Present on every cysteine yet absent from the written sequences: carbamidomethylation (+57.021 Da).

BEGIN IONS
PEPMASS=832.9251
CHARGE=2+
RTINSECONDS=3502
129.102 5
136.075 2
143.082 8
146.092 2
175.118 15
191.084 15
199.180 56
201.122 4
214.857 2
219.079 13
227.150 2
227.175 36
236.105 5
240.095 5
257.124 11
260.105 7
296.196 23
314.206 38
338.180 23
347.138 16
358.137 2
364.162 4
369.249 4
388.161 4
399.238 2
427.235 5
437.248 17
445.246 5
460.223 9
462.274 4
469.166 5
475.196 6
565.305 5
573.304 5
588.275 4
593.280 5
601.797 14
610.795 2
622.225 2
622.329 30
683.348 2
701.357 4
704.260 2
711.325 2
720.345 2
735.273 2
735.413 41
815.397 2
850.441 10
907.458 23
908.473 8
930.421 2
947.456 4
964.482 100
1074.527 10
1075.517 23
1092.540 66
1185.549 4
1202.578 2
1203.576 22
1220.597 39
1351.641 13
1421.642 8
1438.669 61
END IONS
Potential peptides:
- IISMQQGGDLGQVYR | 99%
Molecular formula: C71H117N21O23S
Intensity explained: 91%
Cleavages seen: 13 of 14
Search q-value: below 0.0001
Ions assigned: 136.075 -> Y immonium; 175.118 -> y1; 191.084 -> int. SM-CO; 199.180 -> a2; 201.122 -> int. IS; 219.079 -> int. SM; 227.175 -> b2; 257.124 -> int. QQ; 260.105 -> int. MQ; 296.196 -> b3-H2O; 314.206 -> b3; 338.180 -> y2; 347.138 -> int. SMQ; 358.137 -> int. QGGD; 388.161 -> int. MQQ; 427.235 -> b4-H2O; 437.248 -> y3; 445.246 -> b4; 460.223 -> int. ISMQ; 475.196 -> int. SMQQ; 565.305 -> y4; 573.304 -> b5; 601.797 -> y11-H2O++; 622.329 -> y5; 683.348 -> b6-H2O; 701.357 -> b6; 711.325 -> y13-NH3++; 735.413 -> y6; 815.397 -> b8; 850.441 -> y7; 907.458 -> y8; 947.456 -> y9-NH3; 964.482 -> y9; 1074.527 -> y10-H2O; 1075.517 -> y10-NH3; 1092.540 -> y10; 1202.578 -> y11-H2O; 1203.576 -> y11-NH3; 1220.597 -> y11; 1351.641 -> y12; 1421.642 -> y13-NH3; 1438.669 -> y13

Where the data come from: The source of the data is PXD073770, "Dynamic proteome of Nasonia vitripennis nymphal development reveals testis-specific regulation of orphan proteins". Derived from Nasonia vitripennis. The proteins were cleaved with trypsin. Analysis was carried out on Q Exactive HF.